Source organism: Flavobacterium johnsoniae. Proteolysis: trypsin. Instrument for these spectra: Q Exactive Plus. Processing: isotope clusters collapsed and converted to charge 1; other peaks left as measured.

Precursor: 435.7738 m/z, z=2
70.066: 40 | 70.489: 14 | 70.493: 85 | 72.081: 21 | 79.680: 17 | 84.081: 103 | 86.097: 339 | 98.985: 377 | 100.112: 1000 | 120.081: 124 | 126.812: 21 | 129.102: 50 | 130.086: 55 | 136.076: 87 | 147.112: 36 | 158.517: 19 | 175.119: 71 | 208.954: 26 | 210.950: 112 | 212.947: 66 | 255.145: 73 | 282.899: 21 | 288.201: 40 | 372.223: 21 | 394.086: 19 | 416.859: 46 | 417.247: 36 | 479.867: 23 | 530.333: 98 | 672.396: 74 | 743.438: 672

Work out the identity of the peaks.
175.119 is y1 +R, 288.201 is y2 +I, 672.396 is y6, 743.438 is y7 +A, 372.223 is y7^2, 100.112 is a1, 72.081 is Imm-V, 86.097 is Imm-L/I

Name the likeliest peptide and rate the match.
1. (me2)-VAGVDIIR, strong